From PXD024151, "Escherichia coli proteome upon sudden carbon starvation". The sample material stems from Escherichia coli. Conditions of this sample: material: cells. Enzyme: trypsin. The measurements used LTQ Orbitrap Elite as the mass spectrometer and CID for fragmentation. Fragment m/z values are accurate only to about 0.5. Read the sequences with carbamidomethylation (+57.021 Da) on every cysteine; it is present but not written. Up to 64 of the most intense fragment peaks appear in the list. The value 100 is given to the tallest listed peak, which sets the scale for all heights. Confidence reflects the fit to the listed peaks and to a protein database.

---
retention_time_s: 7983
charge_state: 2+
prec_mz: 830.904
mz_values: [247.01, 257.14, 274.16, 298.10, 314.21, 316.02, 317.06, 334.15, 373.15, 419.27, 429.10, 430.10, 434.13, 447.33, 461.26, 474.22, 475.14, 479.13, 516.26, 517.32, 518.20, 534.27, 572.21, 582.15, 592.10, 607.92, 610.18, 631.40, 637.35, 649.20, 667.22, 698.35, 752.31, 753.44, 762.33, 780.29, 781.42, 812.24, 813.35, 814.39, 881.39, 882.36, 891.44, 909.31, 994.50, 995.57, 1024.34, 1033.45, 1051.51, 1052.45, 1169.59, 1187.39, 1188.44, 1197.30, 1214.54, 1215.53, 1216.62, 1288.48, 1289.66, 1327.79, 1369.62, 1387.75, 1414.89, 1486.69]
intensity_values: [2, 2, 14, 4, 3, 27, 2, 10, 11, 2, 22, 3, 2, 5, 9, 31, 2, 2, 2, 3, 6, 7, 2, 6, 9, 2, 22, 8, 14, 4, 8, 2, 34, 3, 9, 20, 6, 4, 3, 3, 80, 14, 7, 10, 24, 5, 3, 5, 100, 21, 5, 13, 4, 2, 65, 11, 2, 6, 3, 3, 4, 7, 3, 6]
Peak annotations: 274.16 is y2 +VR, 373.15 is y3 +V, 474.22 is y4 +T, 637.35 is y5 +Y, 752.31 is y6 +D, 881.39 is y7 +E, 994.50 is y8 +L, 1051.51 is y9 +G, 1214.54 is y10 +Y, 607.92 is y10++, 247.01 is b2 +DM, 334.15 is b3 +S, 610.18 is b5 +LY, 667.22 is b6 +G, 780.29 is b7 +L, 909.31 is b8 +E, 1024.34 is b9 +D, 1187.39 is b10 +Y, 1288.48 is b11 +T, 1486.69 is b13 +VV, 257.14 is y2-NH3, 1033.45 is y9-H2O, 316.02 is b3-H2O, 429.10 is b4-H2O, 592.10 is b5-H2O, 649.20 is b6-H2O, 762.33 is b7-H2O, 891.44 is b8-H2O, 1369.62 is b12-H2O, 419.27 is a4, 582.15 is a5, 475.14 is y4 isotope, 753.44 is y6 isotope, 781.42 is b7 isotope, 882.36 is y7 isotope, 995.57 is y8 isotope, 1052.45 is y9 isotope, 1188.44 is b10 isotope, 1215.53 is y10 isotope, 1289.66 is b11 isotope
Plausible peptides:
  DMSLYGLEDYTVVR: 0.99
Modified residues: none; Formula: C73H113N17O25S; Calculated mass: 1659.7814 Da; Share of listed intensity explained: 87%; Bonds covered: 12 of 13; Source protein: Gamma-aminobutyraldehyde dehydrogenase (patD, Q8X9W5); Protein positions: 455-468